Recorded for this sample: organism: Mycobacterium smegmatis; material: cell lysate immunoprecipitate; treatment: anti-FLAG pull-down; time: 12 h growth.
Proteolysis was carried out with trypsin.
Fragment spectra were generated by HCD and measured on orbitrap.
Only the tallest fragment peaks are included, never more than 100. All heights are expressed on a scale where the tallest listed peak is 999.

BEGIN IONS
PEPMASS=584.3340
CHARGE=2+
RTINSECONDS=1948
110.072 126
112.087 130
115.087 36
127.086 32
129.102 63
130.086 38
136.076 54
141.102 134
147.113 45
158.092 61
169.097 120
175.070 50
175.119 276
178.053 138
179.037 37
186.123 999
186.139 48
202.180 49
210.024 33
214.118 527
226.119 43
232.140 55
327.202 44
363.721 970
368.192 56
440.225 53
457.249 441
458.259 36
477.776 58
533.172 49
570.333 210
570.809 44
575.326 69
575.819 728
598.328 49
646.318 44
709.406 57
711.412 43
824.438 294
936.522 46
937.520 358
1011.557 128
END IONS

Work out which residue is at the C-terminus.
Arginine, symbol R.

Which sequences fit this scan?
NVIDRIPQGR (very high)

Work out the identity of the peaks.
186.123 = a2, 363.721 = y6++, 575.819 = precursor-NH3++, 214.118 = b2, 457.249 = y4, 937.520 = y8-NH3, 824.438 = y7-NH3, 175.119 = y1, 570.333 = y5, 112.087 = immonium R-NH3, 575.326 = precursor-H2O++, 158.092 = y1-NH3, 477.776 = y8++, 709.406 = y6-NH3, 232.140 = y2, 440.225 = y4-NH3, 598.328 = b5, 936.522 = b8, 327.202 = b3, 711.412 = b6, 226.119 = internal PQ

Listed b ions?
b2, b3, b5, b6 and b8.